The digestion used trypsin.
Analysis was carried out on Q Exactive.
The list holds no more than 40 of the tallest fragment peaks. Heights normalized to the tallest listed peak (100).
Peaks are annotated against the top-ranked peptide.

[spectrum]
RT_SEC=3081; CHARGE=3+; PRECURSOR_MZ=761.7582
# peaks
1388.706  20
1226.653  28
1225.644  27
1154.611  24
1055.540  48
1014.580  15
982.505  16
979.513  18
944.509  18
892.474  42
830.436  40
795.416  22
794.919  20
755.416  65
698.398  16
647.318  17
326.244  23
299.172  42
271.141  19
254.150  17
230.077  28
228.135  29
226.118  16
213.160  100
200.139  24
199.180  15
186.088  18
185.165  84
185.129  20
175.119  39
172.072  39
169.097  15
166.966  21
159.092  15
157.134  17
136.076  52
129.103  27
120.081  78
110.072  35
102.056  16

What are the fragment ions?
ion	m/z
immonium H	110.07
immonium Y	136.08
internal-LA-CO	157.13
y1+	175.12
internal-LA	185.13
a2+	185.17
internal-AN	186.09
internal-NI-CO	200.14
b2+	213.16
internal-PQ	226.12
internal-NI	228.14
internal-LAN	299.17
b3+	326.24
y6+	698.40
y7+	755.42
y14++	794.92
y14++ iso1	795.42
y15++	830.44
y8+	892.47
y18++	979.51
y9+	1055.54
y10+	1154.61
y11+	1225.64
y11+ iso1	1226.65
y12+	1388.71

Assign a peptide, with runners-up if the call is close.
VLLANIASLYAVYHGPQGLQR
Conf.: confident, 99%
Competing matches: nothing close

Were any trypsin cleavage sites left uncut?
Count: 0.